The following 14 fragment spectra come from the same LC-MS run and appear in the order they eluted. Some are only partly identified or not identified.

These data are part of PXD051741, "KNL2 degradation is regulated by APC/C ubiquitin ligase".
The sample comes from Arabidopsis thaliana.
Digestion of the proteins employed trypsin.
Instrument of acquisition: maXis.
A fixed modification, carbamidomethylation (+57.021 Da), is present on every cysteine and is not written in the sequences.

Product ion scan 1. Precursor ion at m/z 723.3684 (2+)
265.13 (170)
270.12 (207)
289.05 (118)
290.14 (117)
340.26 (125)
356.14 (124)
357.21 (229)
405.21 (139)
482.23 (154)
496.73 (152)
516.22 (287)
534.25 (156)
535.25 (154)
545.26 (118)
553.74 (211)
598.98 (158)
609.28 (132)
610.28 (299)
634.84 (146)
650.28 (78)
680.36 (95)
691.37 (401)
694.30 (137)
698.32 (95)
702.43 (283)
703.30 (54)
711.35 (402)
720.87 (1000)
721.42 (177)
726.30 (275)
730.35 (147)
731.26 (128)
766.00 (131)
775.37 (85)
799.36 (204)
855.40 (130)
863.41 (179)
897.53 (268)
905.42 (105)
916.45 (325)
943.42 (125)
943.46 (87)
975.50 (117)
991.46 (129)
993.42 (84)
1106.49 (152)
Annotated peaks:
- 482.23: y4
- 726.30: y6
- 991.46: y8
- 1106.49: y9
- 553.74: y9^2
- 610.28: y10^2
- 340.26: b3
- 799.36: y7-64
- 702.43: b6-18
Top candidate: IILDKHEDTM[+15.9949]SK (prob. 90%)
Matched intensity: 21%
Cleavages seen: 5 of 11
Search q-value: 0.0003
Order not fixed by the main ion series: K5-H6, E7-D8, T9-K12

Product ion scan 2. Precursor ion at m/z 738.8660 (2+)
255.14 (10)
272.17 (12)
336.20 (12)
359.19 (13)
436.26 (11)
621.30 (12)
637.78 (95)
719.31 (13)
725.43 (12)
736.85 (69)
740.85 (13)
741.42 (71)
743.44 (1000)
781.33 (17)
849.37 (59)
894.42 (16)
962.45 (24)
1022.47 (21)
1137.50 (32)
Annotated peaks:
- 849.37: y9
- 962.45: y10
- 725.43: b8
Top candidate: VASSGILPSSGSGSDR (prob. 60%)

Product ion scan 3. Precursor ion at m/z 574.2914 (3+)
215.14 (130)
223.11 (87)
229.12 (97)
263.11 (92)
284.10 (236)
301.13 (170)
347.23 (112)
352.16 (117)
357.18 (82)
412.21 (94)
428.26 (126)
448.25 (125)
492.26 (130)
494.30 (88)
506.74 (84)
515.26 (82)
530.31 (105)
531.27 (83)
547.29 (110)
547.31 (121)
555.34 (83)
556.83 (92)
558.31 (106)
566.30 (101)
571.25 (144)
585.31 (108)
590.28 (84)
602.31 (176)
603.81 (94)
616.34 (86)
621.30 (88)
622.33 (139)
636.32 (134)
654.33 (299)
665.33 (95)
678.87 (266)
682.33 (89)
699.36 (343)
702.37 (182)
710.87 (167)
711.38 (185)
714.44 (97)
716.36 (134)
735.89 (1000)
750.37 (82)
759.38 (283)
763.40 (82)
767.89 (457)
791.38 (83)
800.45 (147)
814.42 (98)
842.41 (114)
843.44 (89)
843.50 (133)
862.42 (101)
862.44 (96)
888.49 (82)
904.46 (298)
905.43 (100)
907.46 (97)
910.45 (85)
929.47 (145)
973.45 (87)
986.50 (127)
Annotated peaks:
- 492.26: y4
- 621.30: y5
- 603.81: y10^2
- 654.33: y11^2
- 710.87: y12^2
- 767.89: y13^2
- 301.13: b2
- 515.26: b4
- 428.26: y4-64
- 750.37: y6-18
- 986.50: y9-64
- 622.33: y11-64^2
- 678.87: y12-64^2
- 735.89: y13-64^2
- 759.38: y13-17^2
- 284.10: b2-17
- 711.38: y12^2 isotope
Top candidate: WNITRPQGFEAVM[+15.9949]R (prob. 90%)
Matched intensity: 42%
Cleavages seen: 6 of 13
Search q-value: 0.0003
Order not fixed by the main ion series: R5-F9, A11-R14

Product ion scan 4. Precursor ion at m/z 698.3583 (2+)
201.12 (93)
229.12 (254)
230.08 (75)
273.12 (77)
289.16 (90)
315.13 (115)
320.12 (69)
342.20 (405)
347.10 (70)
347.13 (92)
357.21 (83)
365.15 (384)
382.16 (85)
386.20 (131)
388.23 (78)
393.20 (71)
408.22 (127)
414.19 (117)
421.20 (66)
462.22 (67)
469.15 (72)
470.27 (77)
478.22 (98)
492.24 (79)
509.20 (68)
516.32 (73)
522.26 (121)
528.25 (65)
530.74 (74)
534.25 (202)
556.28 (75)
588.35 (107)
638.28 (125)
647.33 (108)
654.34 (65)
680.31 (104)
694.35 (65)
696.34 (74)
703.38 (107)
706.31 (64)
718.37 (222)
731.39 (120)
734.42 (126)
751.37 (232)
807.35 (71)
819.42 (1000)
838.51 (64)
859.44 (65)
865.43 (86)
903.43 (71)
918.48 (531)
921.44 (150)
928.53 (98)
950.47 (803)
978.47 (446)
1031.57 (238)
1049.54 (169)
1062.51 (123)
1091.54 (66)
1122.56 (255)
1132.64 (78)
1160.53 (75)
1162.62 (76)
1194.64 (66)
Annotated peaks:
- 516.32: y4
- 819.42: y7
- 918.48: y8
- 1031.57: y9
- 1194.64: y10
- 365.15: b3
- 478.22: b4
- 751.37: b7
- 273.12: y2-17
- 386.20: y3-17
- 347.13: b3-18
- 342.20: internal ILD
Top candidate: NSYLVSSEILDR (prob. 99%)
Matched intensity: 35%
Cleavages seen: 6 of 11
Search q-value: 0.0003
Order not fixed by the main ion series: N1-S2, I9-R12

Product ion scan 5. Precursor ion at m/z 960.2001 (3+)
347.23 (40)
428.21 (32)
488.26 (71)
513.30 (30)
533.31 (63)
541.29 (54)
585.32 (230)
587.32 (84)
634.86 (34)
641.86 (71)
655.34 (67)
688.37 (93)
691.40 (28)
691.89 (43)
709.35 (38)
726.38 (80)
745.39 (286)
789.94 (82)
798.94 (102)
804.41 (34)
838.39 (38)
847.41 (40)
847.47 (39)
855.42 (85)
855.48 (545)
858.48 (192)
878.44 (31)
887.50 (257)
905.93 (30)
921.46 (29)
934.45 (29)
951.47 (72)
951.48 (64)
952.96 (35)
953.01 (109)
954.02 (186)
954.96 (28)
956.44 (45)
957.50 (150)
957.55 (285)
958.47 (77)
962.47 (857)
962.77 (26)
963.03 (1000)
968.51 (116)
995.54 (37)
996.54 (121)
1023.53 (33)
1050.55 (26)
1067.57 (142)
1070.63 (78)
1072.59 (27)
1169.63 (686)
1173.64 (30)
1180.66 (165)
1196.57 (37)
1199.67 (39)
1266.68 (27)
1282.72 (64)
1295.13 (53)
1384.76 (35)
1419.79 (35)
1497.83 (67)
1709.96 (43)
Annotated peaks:
- 347.23: y3
- 533.31: y4
- 887.50: y8
- 1072.59: y10
- 1169.63: y11
- 585.32: y11^2
- 1282.72: b12
- 641.86: b12^2
- 691.40: b13^2
- 798.94: b15^2
- 1709.96: b16
- 855.48: b16^2
- 996.54: b19^2
- 1173.64: b23^2
- 1266.68: b24^2
- 789.94: b15-18^2
Top candidate: ILRPGLAITEM[+15.9949]AVSQLPGQPSAVWTVK (prob. 90%)
Matched intensity: 31%
Cleavages seen: 8 of 26
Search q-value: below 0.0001
Order not fixed by the main ion series: I1-A12, S14-Q15, G18-Q19, P20-V23, T25-K27

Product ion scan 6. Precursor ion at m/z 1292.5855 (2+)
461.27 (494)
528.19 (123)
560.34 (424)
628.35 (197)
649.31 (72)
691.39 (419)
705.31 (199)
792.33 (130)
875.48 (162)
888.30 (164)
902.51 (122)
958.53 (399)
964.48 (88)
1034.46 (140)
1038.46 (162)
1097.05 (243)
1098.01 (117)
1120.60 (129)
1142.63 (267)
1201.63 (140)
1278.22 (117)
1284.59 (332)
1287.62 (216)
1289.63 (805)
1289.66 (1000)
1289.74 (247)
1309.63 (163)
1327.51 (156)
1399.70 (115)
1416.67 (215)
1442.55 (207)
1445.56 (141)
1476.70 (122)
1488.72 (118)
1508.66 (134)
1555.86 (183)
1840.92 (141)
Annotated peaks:
- 461.27: y4
- 560.34: y5
- 691.39: y6
- 958.53: y9
- 1142.63: y11
- 705.31: b6
- 792.33: b7
- 1038.46: b9
- 1327.51: b11
- 1442.55: b12
Top candidate: DSPIYESM[+15.9949]VECDPSGPLMVNVTK (prob. 90%)
Matched intensity: 33%
Cleavages seen: 9 of 22
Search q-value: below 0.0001
Order not fixed by the main ion series: D1-E6, M8-V9, E10-C11, P13-S14, G15-L17, N20-K23

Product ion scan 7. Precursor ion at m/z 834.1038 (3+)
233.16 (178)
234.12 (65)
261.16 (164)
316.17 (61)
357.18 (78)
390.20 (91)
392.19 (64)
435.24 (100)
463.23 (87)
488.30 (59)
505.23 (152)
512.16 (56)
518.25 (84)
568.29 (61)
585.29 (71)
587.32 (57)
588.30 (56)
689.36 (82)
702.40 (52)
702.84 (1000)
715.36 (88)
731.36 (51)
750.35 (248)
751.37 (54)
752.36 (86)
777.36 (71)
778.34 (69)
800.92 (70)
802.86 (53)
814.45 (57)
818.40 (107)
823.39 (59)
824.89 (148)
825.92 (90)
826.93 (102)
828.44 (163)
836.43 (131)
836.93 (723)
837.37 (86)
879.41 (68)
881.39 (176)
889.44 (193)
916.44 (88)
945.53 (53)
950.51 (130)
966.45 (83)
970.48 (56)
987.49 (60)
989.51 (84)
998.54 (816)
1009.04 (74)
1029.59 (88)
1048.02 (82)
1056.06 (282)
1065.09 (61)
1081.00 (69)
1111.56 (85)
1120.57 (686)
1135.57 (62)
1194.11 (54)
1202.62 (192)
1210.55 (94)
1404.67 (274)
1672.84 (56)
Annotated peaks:
- 702.40: y6
- 1672.84: y15
- 836.93: y15^2
- 998.54: y18^2
- 1056.06: y19^2
- 1120.57: y20^2
- 1194.11: y21^2
- 261.16: b2
- 390.20: b3
- 505.23: b4
- 715.36: b6
- 828.44: b7
- 1111.56: y20-18^2
- 233.16: a2
Top candidate: LFEDPLIPLSSIKDDDHLAAYK (prob. 90%)
Matched intensity: 40%
Cleavages seen: 7 of 21
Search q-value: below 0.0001
Order not fixed by the main ion series: P5-L6, P8-D16, H17-K22
Probably co-isolated: IDQVESLMPLMDM[+15.9949]K (2+, m/z 833.40): b3 357.18, y6 750.35, y7 881.39, b8 916.44, y10 1210.55

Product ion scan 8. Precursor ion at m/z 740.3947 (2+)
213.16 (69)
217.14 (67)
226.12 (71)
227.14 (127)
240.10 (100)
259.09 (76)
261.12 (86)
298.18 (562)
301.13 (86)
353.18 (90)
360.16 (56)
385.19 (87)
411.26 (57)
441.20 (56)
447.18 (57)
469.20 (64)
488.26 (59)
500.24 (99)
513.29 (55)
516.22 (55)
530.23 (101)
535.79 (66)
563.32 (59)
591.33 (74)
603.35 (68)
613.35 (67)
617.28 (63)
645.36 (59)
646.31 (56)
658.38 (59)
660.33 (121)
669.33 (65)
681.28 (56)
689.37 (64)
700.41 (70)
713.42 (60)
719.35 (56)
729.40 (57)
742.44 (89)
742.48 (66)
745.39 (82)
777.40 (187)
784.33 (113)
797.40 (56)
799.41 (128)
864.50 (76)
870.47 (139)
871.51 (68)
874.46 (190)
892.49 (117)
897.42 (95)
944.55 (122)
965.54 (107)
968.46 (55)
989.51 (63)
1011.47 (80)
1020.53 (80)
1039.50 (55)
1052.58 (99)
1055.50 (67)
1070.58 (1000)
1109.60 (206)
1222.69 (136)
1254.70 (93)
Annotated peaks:
- 864.50: y7
- 965.54: y8
- 1052.58: y9
- 1109.60: y10
- 1222.69: y11
- 700.41: y6-17
- 240.10: b2-18
- 353.18: b3-18
Top candidate: EQIGSTFINMLVK (prob. 90%)
Matched intensity: 13%
Cleavages seen: 5 of 12
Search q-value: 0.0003
Order not fixed by the main ion series: E1-Q2, F7-K13

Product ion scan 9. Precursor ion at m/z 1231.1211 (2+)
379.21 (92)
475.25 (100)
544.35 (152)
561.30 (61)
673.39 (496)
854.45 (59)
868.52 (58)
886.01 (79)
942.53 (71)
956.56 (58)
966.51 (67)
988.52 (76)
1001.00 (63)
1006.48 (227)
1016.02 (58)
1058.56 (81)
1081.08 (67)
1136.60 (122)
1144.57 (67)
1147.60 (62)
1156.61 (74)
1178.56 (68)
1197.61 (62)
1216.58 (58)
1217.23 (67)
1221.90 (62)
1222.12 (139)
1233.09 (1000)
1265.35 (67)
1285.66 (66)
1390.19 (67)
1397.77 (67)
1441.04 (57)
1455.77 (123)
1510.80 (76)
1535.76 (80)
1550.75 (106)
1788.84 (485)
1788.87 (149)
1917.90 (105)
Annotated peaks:
- 475.25: y4
- 1006.48: y9
- 1788.84: y17
- 1917.90: y18
- 544.35: b5
- 673.39: b6
- 942.53: b9
- 1156.61: b11
- 1285.66: b12
- 1455.77: b14
- 1222.12: prec-18^2
Top candidate: IFVLAEPATDVEGLSEDSIQEAK (prob. 90%)
Matched intensity: 40%
Cleavages seen: 7 of 22
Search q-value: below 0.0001
Order not fixed by the main ion series: I1-A5, P7-T9, D10-V11, G13-L14, S15-I19, Q20-K23

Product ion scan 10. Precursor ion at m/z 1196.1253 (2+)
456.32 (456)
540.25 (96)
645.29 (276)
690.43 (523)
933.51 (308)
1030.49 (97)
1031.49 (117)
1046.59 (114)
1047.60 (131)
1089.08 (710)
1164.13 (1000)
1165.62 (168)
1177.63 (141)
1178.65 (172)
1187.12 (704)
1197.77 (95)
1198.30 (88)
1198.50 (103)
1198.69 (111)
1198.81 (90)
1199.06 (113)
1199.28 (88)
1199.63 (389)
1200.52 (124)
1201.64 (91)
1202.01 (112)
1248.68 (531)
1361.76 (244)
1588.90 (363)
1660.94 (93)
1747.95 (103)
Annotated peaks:
- 456.32: y4
- 690.43: y6
- 933.51: y8
- 1046.59: y9
- 1177.63: y10
- 1248.68: y11
- 1361.76: y12
- 1588.90: y15
- 1089.08: y21^2
- 645.29: b6
- 1030.49: b11
- 540.25: b5-18
- 1164.13: prec-64^2
- 1187.12: prec-18^2
- 1031.49: b11 isotope
- 1047.60: y9 isotope
Top candidate: [+42.0106]-ATPM[+15.9949]VSSAGGLLAMLNEPHPVLK (prob. 90%)
Matched intensity: 75%
Cleavages seen: 10 of 22
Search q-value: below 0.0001
Order not fixed by the main ion series: A1-T2, P3-S6, S7-A8, G9-L11, N16-E17, P18-H19, P20-K23

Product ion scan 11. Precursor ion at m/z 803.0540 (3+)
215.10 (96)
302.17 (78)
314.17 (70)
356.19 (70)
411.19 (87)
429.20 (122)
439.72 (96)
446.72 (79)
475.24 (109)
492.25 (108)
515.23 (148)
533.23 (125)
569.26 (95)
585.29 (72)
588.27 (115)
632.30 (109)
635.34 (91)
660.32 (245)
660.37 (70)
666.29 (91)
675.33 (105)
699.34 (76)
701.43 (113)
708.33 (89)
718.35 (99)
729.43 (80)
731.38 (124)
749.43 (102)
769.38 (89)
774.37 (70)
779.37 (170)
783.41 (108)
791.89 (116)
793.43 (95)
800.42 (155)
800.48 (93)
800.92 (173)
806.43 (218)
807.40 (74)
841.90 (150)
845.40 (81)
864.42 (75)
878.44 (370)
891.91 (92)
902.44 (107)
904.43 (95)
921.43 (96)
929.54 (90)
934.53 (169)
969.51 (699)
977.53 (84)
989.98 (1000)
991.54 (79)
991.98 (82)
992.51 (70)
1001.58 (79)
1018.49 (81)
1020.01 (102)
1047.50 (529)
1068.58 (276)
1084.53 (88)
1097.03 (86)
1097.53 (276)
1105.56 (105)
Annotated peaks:
- 632.30: y5
- 731.38: y6
- 977.53: y8
- 891.91: y15^2
- 989.98: y17^2
- 1047.50: y18^2
- 1097.03: y19^2
- 215.10: b2
- 314.17: b3
- 429.20: b4
- 411.19: b4-18
Top candidate: DVVDPVTDEM[+15.9949]LAEFVVNSHFK (prob. 90%)
Matched intensity: 26%
Cleavages seen: 7 of 20
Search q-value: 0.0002
Order not fixed by the main ion series: D1-V2, P5-V6, T7-E13, F14-V15, N17-K21

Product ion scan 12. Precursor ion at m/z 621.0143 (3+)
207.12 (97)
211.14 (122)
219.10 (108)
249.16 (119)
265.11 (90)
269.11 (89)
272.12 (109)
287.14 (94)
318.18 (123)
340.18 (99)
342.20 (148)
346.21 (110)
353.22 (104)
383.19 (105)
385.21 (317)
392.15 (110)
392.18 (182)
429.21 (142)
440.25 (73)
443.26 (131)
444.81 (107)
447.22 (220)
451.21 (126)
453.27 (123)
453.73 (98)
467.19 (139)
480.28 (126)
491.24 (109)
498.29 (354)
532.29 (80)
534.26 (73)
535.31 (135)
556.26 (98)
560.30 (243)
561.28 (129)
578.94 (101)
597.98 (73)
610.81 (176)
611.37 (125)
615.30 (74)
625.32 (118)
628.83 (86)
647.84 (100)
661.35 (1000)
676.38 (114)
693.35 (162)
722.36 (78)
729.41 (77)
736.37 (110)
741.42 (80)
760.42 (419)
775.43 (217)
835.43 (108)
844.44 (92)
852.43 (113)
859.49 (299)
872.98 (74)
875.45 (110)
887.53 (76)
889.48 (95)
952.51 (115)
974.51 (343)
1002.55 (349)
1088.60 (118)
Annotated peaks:
- 318.18: y3
- 447.22: y4
- 560.30: y5
- 661.35: y6
- 760.42: y7
- 859.49: y8
- 974.51: y9
- 385.21: b4
- 498.29: b5
- 611.37: b6
- 887.53: b8
- 1002.55: b9
- 429.21: y4-18
- 480.28: b5-18
- 272.12: internal VGD
- 342.20: internal DLI
- 392.18: internal YLD
Top candidate: LVGDLIYLDVVTLEGNK (prob. 99%)
Matched intensity: 47%
Cleavages seen: 10 of 16
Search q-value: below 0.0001
Order not fixed by the main ion series: L1-D4, Y7-L8, G15-K17

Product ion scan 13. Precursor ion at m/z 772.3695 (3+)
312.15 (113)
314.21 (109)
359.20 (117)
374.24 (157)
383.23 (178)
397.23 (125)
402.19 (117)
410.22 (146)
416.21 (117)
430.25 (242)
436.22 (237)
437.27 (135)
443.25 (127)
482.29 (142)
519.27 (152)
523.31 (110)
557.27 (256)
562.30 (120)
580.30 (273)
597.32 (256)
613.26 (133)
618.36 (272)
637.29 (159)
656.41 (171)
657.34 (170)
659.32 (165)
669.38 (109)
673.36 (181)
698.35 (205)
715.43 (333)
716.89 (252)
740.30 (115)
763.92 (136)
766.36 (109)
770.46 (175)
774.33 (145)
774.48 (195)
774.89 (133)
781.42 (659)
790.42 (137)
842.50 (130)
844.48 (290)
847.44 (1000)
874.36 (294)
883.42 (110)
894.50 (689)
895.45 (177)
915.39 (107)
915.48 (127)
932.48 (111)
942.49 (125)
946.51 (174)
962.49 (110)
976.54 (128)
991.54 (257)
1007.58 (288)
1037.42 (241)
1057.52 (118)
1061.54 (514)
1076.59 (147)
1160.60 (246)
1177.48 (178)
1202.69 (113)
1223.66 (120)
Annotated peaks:
- 374.24: y3
- 715.43: y6
- 844.48: y7
- 991.54: y8
- 874.36: b9
- 1037.42: b10
- 766.36: prec-18^3
Top candidate: APGVSDSMEYWTFEDIINLK (prob. 90%)
Matched intensity: 13%
Cleavages seen: 6 of 19
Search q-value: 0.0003
Order not fixed by the main ion series: A1-E9, W11-T12, D15-I17, N18-K20

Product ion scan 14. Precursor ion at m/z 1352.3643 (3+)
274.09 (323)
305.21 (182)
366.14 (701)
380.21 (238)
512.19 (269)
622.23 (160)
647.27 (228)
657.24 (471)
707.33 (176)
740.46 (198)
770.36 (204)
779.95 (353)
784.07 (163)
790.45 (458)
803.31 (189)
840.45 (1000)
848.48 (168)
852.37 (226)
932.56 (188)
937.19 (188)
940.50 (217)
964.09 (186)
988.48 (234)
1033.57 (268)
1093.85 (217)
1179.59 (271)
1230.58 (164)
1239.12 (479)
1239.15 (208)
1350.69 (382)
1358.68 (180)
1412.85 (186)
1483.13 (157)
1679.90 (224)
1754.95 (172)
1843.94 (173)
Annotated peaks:
- 848.48: y7
- 1033.57: y9
- 1679.90: y15
- 840.45: y15^2
- 940.50: y17^2
- 740.46: b7
- 1843.94: b17
Top candidate: SALELLLSMSEIAQEIDSSSASITPSVYVGQFAQLLEK (prob. 60%)